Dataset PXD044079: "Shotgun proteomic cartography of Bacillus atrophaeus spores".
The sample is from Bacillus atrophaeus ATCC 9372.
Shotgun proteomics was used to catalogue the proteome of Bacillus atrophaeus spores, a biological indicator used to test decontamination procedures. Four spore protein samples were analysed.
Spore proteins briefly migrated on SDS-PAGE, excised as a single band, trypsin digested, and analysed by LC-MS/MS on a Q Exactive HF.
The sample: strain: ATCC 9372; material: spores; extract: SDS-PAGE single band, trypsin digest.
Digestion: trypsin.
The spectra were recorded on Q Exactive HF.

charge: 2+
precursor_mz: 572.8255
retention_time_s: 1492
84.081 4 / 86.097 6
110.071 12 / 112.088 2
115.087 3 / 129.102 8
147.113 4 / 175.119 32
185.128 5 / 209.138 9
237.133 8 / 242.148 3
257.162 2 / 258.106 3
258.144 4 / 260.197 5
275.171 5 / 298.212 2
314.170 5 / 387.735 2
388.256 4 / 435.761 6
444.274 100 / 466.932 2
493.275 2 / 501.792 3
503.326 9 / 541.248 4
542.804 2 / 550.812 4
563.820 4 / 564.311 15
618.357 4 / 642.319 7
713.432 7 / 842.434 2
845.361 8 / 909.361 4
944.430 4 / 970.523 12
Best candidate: AADIRDVTKR (confident)
Formula: C47H85N17O16 | Monoisotopic mass: 1143.6360 Da | Matched intensity: 66% | Backbone bonds with an ion: 7 of 9
Explained peaks: [(84.081, "imm(K-NH3)"), (86.097, "imm(L/I)"), (112.088, "imm(R-NH3)"), (115.087, "a(2)"), (175.119, "y(1)"), (258.106, "b(3)"), (387.735, "y(6)^2"), (435.761, "y(7)-NH3^2"), (444.274, "y(7)^2"), (493.275, "y(8)-NH3^2"), (501.792, "y(8)^2"), (503.326, "y(4)"), (563.820, "parent-H2O^2"), (564.311, "parent-NH3^2"), (618.357, "y(5)"), (642.319, "b(6)"), (842.434, "b(8)"), (970.523, "b(9)")]